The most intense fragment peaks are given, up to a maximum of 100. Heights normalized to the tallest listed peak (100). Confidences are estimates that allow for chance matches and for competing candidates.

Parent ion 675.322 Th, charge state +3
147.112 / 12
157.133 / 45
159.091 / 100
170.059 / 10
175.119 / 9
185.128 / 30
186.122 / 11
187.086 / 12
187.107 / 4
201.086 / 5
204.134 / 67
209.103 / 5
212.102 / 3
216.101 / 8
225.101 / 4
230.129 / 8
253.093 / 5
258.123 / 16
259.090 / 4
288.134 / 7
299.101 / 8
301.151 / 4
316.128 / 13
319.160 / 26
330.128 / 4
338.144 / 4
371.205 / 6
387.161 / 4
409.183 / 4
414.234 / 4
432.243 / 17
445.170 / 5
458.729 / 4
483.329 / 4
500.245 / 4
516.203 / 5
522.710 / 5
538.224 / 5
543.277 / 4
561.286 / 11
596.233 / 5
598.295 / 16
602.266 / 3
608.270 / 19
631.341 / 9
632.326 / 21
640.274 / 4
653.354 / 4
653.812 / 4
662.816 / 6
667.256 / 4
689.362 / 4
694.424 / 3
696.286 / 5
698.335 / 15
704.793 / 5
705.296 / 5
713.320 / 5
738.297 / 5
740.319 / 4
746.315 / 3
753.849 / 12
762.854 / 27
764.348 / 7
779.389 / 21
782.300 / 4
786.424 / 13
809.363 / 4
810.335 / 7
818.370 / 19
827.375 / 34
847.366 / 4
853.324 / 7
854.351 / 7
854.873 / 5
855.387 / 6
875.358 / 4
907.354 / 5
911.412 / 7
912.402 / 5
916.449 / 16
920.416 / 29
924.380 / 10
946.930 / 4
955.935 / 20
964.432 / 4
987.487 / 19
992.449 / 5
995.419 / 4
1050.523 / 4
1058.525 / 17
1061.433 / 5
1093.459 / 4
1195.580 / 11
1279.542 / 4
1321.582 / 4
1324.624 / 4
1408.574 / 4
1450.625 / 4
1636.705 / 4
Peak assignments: y1 +K (147.112) | y2 +G (204.134) | y3 +N[Deamidated] (319.160) | y4 +L (432.243) | y5 +E (561.286) | y6 +A (632.326) | y7 +F (779.389) | y8 +H (916.449) | y8(2+) (458.729) | y9 +A (987.487) | y10 +A (1058.525) | y11 +H (1195.580) | y11(2+) (598.295) | y12 +E (1324.624) | y12(2+) (662.816) | y13(2+) +A (698.335) | y14(2+) +E (762.854) | y15(2+) +E (827.375) | y16(2+) +W (920.416) | y17(2+) +A (955.935) | b2 +IA (185.128) | b3 +W (371.205) | b4 +E (500.245) | y2-H2O (186.122) | y2-NH3 (187.107) | y3-H2O (301.151) | y4-H2O (414.234) | y5-H2O (543.277) | y12-H2O(2+) (653.812) | y14-H2O(2+) (753.849) | y15-NH3 (1636.705) | y15-H2O(2+) (818.370) | y16-H2O(2+) (911.412) | y17-H2O(2+) (946.930) | a2 (157.133) | int EA (201.086) | int HA (209.103) | int AW-CO (230.129) | int AW (258.123) | int EE (259.090) | int WE-CO (288.134) | int WE (316.128) | int EEA (330.128) | int AEH (338.144) | int AEHA (409.183) | int WEE (445.170) | Imm-W (159.091)
Potential peptides:
  IAWEEAEHAAHFAELN[Deamidated]GK (prob. 0.99)
PTMs: deamidation on N16; Elemental formula: C91H130N24O29; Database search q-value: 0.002; Order taken from the database: none

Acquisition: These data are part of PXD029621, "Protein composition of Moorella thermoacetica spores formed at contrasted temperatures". The sample was prepared from Moorella thermoacetica ATCC 39073. Sample conditions: strain: ATCC 39073; material: spores; treatment: sporulation at 55 °C; medium: meat liver agar; extract: total spore protein extract. Enzyme: trypsin. MS instrument: Exactive Plus | fragmentation: HCD.